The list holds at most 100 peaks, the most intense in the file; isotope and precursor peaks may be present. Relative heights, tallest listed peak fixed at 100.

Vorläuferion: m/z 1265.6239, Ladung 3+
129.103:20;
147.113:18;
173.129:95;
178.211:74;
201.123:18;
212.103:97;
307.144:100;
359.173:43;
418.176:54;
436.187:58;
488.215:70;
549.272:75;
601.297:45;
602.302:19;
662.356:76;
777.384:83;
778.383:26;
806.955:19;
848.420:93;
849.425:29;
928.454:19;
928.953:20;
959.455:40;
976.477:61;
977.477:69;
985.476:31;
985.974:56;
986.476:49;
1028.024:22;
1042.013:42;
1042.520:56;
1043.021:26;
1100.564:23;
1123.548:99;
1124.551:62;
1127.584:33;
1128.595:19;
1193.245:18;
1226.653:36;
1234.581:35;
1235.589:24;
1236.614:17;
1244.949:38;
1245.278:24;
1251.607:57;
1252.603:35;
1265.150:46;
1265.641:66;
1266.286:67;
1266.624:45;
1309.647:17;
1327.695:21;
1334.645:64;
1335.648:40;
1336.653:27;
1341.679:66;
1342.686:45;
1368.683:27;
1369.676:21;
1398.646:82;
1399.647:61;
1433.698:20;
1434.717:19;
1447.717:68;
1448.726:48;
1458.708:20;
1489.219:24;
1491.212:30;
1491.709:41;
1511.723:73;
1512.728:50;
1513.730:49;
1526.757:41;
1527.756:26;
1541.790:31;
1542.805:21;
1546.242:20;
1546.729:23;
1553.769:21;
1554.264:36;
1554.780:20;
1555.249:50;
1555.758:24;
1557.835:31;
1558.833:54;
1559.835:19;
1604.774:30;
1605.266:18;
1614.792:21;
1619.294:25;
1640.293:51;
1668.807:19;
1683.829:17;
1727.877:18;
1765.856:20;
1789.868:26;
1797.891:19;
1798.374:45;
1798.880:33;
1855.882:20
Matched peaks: 129.10 = y1-H2O, 147.11 = y1, 173.13 = a2, 201.12 = b2, 212.10 = int(PN), 307.14 = y2, 359.17 = int(PNF), 418.18 = y3-H2O, 436.19 = y3, 488.22 = int(PNFE), 549.27 = y4, 601.30 = int(PNFEI), 602.30 = int(PNFEI) isotope, 662.36 = y5, 777.38 = y6, 778.38 = y6 isotope, 848.42 = y7, 849.43 = y7 isotope, 959.46 = y8-NH3, 976.48 = y8, 977.48 = y8 isotope, 1123.55 = y9, 1124.55 = y9 isotope, 1234.58 = y10-NH3, 1235.59 = y10-NH3 isotope, 1251.61 = y10, 1252.60 = y10 isotope, 1327.70 = b11, 1334.65 = y11-CH4SO, 1335.65 = y11-CH4SO isotope, 1336.65 = y11-CH4SO 2nd isotope, 1368.68 = y24(2+), 1398.65 = y11, 1399.65 = y11 isotope, 1447.72 = y12-CH4SO, 1448.73 = y12-CH4SO isotope, 1511.72 = y12, 1512.73 = y12 isotope, 1513.73 = y12 2nd isotope, 1541.79 = b13, 1542.81 = b13 isotope, 1553.77 = y27(2+), 1554.26 = y27(2+) isotope, 1554.78 = y27(2+) 2nd isotope, 1614.79 = b29-NH3(2+)
Best match: SIPNFEIQELRVDGGASQNNLLM(ox)QFQADLLEC(cam)K at M+1 - strong, 90%
PTMs: oxidation on M23 and carbamidomethylation on C32; Formula: C163H261N45O55S2; Calculated monoisotopic mass: 3792.8451 Da; Share of listed intensity explained: 56%; Bond coverage: 17 of 32; Measured neutral mass: 3793.850 Da (M+1 peak)

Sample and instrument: Organism of origin: Borreliella burgdorferi. Recorded for this sample: run type: fraction series; strain: B31-5A4; extract: total proteome, high pH reversed-phase fractionation; fraction: fraction 13.